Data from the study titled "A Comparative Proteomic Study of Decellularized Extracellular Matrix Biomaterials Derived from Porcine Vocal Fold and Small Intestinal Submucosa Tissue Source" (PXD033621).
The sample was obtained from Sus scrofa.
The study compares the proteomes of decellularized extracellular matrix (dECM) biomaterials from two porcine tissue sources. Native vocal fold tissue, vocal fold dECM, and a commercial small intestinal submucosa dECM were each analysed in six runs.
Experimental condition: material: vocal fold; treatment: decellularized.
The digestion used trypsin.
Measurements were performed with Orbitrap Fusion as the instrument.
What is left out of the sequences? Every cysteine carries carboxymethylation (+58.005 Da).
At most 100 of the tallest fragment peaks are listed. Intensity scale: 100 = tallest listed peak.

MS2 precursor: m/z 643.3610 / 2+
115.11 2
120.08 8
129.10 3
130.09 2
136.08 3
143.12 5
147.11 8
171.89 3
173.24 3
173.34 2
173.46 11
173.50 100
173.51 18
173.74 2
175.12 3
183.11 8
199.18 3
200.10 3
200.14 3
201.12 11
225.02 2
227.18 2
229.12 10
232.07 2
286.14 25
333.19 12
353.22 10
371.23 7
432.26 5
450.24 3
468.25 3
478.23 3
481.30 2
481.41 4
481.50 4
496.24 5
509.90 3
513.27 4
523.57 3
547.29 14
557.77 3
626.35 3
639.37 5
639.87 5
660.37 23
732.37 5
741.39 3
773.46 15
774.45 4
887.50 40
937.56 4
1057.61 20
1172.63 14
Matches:
#1 LDGLNLIDVWK (confident)
Mods: none; Intensity explained: 47%; Order not shown by the fragments: none
Matched peaks: 887.50 y7, 286.14 b3, 660.37 y5, 1057.61 y9, 773.46 y6, 547.29 y4, 1172.63 y10, 333.19 y2, 201.12 a2, 229.12 b2, 147.11 y1, 432.26 y3, 496.24 b5-NH3, 513.27 b5, 129.10 y1-H2O, 626.35 b6, 199.18 int LI-CO, 227.18 int LI, 130.09 y1-NH3